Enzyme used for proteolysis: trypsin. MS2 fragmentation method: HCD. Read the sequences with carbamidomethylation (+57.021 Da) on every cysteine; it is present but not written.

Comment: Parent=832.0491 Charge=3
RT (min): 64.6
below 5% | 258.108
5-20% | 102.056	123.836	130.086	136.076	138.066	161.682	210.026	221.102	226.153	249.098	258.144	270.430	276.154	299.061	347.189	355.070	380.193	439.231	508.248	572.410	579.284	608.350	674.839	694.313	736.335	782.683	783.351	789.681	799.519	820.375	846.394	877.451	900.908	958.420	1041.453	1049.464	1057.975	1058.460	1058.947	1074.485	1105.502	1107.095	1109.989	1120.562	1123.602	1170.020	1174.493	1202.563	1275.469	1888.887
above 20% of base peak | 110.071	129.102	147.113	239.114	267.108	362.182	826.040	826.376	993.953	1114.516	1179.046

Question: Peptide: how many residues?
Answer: It contains 20 residues.

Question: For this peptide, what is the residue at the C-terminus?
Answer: That is lysine (K).

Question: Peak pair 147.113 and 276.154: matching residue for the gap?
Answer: The two peaks differ by 129.041; this matches glutamate (E), residue mass 129.043.

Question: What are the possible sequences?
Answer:
- HELQAN(deam)CYEEVKDRCTLAEK - 99%

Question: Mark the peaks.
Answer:
| m/z | ion |
|---|---|
| 267.108 | b2 |
| 1114.516 | y18 2+ |
| 110.071 | imm(H) |
| 129.102 | y1-H2O |
| 1179.046 | y19 2+ |
| 826.376 | precursor-NH3 3+ |
| 993.953 | y16 2+ |
| 147.113 | y1 |
| 239.114 | a2 |
| 362.182 | b3-H2O |
| 826.040 | precursor-H2O 3+ |
| 1057.975 | y17 2+ |
| 130.086 | y1-NH3 |
| 249.098 | b2-H2O |
| 900.908 | y14 2+ |
| 1120.562 | y9 |
| 877.451 | y7 |
| 136.076 | imm(Y) |
| 1109.989 | b18 2+ |
| 258.144 | y2-H2O |
| 1049.464 | y17-NH3 2+ |
| 380.193 | b3 |
| 958.420 | y15 2+ |
| 1105.502 | y18-H2O 2+ |
| 1275.469 | b10 |
| 579.284 | b5 |
| 694.313 | b6 |
| 508.248 | b4 |
| 439.231 | y7 2+ |
| 347.189 | y3 |
| 1170.020 | y19-H2O 2+ |
| 1074.485 | b17 2+ |
| 102.056 | imm(E) |
| 674.839 | y11 2+ |
| 276.154 | y2 |

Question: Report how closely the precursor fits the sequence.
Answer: A theoretical m/z of 832.0494 puts the error at -0.4 ppm.

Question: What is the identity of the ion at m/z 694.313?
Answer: Assignment for m/z 694.313: b6, i.e. the first 6 residues (HELQAN), charge 1+.

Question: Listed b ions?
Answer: b2, b3, b4, b5, b6, b10, b17 and b18.